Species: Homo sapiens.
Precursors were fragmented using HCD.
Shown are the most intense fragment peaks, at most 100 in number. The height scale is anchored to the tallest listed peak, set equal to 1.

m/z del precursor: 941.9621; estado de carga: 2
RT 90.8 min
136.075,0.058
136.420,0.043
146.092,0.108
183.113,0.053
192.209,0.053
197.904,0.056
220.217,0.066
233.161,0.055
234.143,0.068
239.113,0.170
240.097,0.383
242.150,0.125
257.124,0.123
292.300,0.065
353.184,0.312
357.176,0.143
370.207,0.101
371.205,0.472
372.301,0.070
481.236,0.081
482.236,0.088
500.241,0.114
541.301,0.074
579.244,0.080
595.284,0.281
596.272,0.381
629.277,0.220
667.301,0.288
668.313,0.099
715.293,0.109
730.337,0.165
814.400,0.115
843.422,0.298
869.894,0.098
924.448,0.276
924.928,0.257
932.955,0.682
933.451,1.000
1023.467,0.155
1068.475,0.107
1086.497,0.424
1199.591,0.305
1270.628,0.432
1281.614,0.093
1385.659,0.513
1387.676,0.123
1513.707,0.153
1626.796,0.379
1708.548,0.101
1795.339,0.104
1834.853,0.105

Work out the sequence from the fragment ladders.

With m/z 941.9621 and charge 2+, the precursor has a neutral mass of 1881.910 Da.

From the C-terminus, the y series, with water plus one proton (19.018) as its origin:
y2 234.143: +215.125 = a gap that may be K + S (this step gives no order)
y3 371.205: +137.062 = H
y4 500.241: +129.036 = E
y5 629.277: +129.036 = E
y6 730.337: +101.060 = T
y7 843.422: +113.085 = L/I
y9 1086.497: +243.075 = a gap that may be D + Q, or E + N (this step gives no order)
y10 1199.591: +113.094 = L/I
y11 1270.628: +71.037 = A
y12 1385.659: +115.031 = D
y13 1513.707: +128.048 = Q
y14 1626.796: +113.089 = L/I
Last y ion to whole peptide (MH+): 256.12 = perhaps Q + Q

Reading the b ions from the N-terminus, with a proton (1.007) as the start:
b2 257.124: +256.117 = perhaps Q + Q
b3 370.207: +113.083 = L/I

So far the sequence reads [gap 256.117]LQDAL[gap 243.075]LTEEH[gap 215.125], with masses in place of the unread parts. Any L could be I.

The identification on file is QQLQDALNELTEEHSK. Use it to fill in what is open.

QQ weighs 256.117, for the gap of 256.117.
NE weighs 243.086, for the gap of 243.075.
SK weighs 215.127, for the gap of 215.125.
Whole peptide: calculated 1881.907 Da, measured 1881.910.

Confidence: 0.99
Marked peaks: 234.143 y2, 371.205 y3, 500.241 y4, 629.277 y5, 730.337 y6, 843.422 y7, 1086.497 y9, 1199.591 y10, 1270.628 y11, 1385.659 y12, 1513.707 y13, 1626.796 y14, 257.124 b2, 370.207 b3, 482.236 y4-H2O, 1068.475 y9-H2O, 239.113 b2-H2O, 240.097 b2-NH3, 353.184 b3-NH3, 481.236 b4-NH3, 595.284 b5-H2O, 596.272 b5-NH3, 667.301 b6-NH3, 1023.467 b9-NH3, 932.955 parent-H2O^2, 933.451 parent-NH3^2, 242.150 internal QL, 357.176 internal LQD